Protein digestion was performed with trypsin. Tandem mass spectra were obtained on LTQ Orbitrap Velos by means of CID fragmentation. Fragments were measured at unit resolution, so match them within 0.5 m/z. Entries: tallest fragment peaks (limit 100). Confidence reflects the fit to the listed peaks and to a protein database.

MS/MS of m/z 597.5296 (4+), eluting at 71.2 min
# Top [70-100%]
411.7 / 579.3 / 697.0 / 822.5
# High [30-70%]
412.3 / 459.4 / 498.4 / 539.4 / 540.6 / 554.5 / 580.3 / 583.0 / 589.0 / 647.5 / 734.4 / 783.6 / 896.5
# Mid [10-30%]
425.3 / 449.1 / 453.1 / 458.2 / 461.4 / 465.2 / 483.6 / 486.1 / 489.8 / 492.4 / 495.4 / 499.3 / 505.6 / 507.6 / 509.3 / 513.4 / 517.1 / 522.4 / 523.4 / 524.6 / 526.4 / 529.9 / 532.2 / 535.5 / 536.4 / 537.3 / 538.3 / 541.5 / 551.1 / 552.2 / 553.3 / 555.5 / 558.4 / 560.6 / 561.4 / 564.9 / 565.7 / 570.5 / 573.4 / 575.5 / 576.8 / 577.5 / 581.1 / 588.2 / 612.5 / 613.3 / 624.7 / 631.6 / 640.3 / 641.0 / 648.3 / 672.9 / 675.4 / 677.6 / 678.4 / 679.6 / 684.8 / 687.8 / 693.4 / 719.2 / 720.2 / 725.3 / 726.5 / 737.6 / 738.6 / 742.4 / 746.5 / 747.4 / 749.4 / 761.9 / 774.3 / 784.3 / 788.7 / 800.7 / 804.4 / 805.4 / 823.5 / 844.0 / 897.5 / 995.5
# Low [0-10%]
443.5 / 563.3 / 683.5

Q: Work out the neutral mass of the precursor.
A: 2386.089 Da, found by subtracting 1.00728 from the m/z and multiplying the difference by 4.

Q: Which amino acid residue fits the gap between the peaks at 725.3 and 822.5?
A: Gap: 97.2 | Match: proline (P) | Residue mass: 97.1

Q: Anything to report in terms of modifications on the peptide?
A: No.

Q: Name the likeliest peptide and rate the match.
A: FAETDNAFVIDGWVPSDQYGR
Posterior probability: 0.99

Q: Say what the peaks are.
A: 583.0 y10++, 612.5 b11++, 697.0 y12++, 725.3 y6, 746.5 y13++, 749.4 b7, 783.6 b14++, 822.5 y7, 823.5 y7 isotope, 896.5 b8, 897.5 b8 isotope, 995.5 b9

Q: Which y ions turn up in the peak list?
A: y6, y7, y10, y12 and y13.